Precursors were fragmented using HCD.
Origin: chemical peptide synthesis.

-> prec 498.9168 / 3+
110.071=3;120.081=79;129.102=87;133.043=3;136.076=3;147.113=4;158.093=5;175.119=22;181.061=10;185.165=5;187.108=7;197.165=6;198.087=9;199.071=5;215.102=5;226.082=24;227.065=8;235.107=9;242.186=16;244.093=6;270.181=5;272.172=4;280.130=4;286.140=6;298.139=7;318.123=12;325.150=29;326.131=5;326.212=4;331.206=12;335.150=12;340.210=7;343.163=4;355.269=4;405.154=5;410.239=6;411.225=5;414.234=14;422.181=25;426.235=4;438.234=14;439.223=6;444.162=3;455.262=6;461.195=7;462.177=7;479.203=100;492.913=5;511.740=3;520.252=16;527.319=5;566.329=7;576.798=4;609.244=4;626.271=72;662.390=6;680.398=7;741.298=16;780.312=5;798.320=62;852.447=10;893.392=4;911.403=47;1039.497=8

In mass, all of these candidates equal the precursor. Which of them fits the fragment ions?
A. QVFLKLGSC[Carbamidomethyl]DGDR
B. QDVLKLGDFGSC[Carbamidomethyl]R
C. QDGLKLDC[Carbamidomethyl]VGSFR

B
b and y ions with a match: 1 for A, 13 for B and 2 for C.

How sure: 99%
Interpreted peaks:
479.20: y4+
120.08: imm. F
626.27: y5+
798.32: y7+
911.40: y8+
325.15: b3-H2O+
422.18: y3+
226.08: b2-H2O+
175.12: y1+
520.25: y9++
741.30: y6+
242.19: internal-LK
438.23: b4-H2O+
414.23: internal-KLGD
335.15: y2+
318.12: y2-NH3+
852.45: b8-NH3+
227.07: b2-NH3+
1039.50: y9+
187.11: internal-DV-CO
680.40: b6-NH3+
340.21: b6-H2O++
566.33: b5-H2O+
462.18: y4-NH3+
461.20: y4-H2O+
244.09: b2+
286.14: internal-LGD
439.22: b4-NH3+
492.91: precursor-H2O+++
326.13: b3-NH3+
158.09: y1-NH3+
215.10: internal-DV
780.31: y7-H2O+
405.15: y3-NH3+
893.39: y8-H2O+
343.16: b3+
609.24: y5-NH3+
426.24: b8-H2O++
576.80: y10++
355.27: internal-LKL
511.74: y9-NH3++
133.04: imm. C(cam)